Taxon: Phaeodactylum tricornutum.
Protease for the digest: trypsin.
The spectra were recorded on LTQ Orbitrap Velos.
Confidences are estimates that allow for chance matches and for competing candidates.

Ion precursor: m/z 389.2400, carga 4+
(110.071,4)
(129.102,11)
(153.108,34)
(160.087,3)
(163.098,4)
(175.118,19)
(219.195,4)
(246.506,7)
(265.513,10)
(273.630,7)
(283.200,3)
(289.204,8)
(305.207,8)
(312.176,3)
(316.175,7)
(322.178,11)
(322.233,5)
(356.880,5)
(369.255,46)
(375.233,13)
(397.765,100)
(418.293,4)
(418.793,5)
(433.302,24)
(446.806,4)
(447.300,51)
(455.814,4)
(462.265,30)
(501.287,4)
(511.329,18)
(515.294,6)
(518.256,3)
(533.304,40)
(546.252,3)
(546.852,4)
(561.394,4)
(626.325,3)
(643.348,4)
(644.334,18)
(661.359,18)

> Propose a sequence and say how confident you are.
[iTRAQ8plex]-K[iTRAQ8plex]GVQASSLR - 0.90

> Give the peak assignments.
175.12 y1; 322.18 y6-H2O²⁺; 369.26 b1²⁺; 375.23 y3; 397.77 b2²⁺; 447.30 b3²⁺; 462.27 y4; 511.33 b4²⁺; 515.29 y5-H2O; 533.30 y5; 546.85 b5²⁺; 643.35 y6-H2O; 644.33 y6-NH3; 661.36 y6

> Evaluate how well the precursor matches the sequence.
Taking 389.2450 as the calculated m/z, the error equals -12.9 ppm.